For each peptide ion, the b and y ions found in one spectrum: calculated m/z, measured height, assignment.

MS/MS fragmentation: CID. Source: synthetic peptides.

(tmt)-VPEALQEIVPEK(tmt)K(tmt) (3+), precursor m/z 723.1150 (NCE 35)
[329.239] 17 b1
[367.270] 5 y2 2+
[376.276] 4 y1
[480.318] 33 y4 2+
[529.852] 14 y5 2+
[555.334] 9 b3
[586.394] 8 y6 2+
[626.371] 20 b4
[650.916] 4 y7 2+
[714.945] 2 y8 2+
[733.534] 4 y2
[739.455] 14 b5
[771.487] 4 y9 2+
[807.006] 10 y10 2+
[862.576] 4 y3
[867.514] 5 b6
[871.527] 1 y11 2+
[896.535] 4 b12 2+
[920.053] 100 y12 2+
[959.629] 72 y4
[996.556] 18 b7
[1058.697] 13 y5
[1109.640] 8 b8
[1171.781] 3 y6
[1208.709] 9 b9
[1300.824] 1 y7

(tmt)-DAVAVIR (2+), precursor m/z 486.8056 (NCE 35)
[175.119] 32 y1
[288.203] 3 y2
[345.197] 24 b1
[387.271] 2 y3
[416.234] 9 b2
[458.309] 7 y4
[515.303] 17 b3
[557.377] 8 y5
[586.340] 52 b4
[628.414] 35 y6
[685.408] 100 b5
[798.492] 41 b6

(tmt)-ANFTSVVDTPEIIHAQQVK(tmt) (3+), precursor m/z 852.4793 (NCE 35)
[301.207] 11 b1
[376.276] 61 y1
[415.250] 6 b2
[470.282] 33 y6 2+
[475.344] 39 y2
[562.319] 17 b3
[583.366] 28 y8 2+
[603.403] 33 y3
[647.888] 11 y9 2+
[663.366] 17 b4
[696.414] 39 y10 2+
[731.461] 78 y4
[750.398] 33 b5
[802.498] 100 y5
[804.451] 28 y12 2+
[877.470] 56 b14 2+
[903.520] 11 y14 2+
[912.988] 28 b15 2+
[939.557] 78 y6
[947.036] 6 y15 2+
[948.535] 33 b7
[977.018] 17 b16 2+
[997.560] 94 y16 2+
[1041.047] 17 b17 2+
[1052.641] 28 y7
[1063.562] 78 b8
[1090.581] 56 b18 2+
[1128.115] 6 y18 2+
[1164.610] 72 b9
[1165.725] 44 y8
[1390.705] 11 b11
[1391.821] 22 y10
[1503.789] 11 b12
[1616.873] 22 b13

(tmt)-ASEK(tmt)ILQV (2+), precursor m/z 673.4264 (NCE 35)
[301.207] 4 b1
[388.239] 2 b2
[437.774] 15 b4 2+
[494.316] 23 b5 2+
[517.282] 6 b3
[550.858] 43 b6 2+
[614.887] 100 b7 2+
[829.571] 8 y5
[874.540] 2 b4
[958.613] 2 y6
[987.624] 4 b5
[1045.646] 8 y7
[1100.708] 6 b6

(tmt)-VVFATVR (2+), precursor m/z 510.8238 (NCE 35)
[175.119] 51 y1
[274.187] 5 y2
[329.239] 56 b1
[346.708] 2 y6 2+
[375.235] 5 y3
[428.307] 34 b2
[446.272] 9 y4
[575.375] 32 b3
[593.341] 34 y5
[646.413] 54 b4
[692.409] 100 y6
[747.460] 88 b5
[846.529] 32 b6

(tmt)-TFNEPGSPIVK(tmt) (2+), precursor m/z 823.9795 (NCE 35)
[331.218] 7 b1
[376.276] 28 y1
[475.344] 15 y2
[478.286] 8 b2
[585.340] 2 y9 2+
[588.428] 2 y3
[592.329] 20 b3
[658.874] 1 y10 2+
[685.481] 41 y4
[721.372] 92 b4
[772.513] 7 y5
[829.534] 2 y6
[875.446] 5 b6
[926.587] 100 y7
[962.478] 24 b7
[1055.630] 7 y8
[1059.531] 1 b8
[1169.673] 11 y9
[1172.615] 13 b9
[1271.683] 22 b10
[1316.741] 10 y10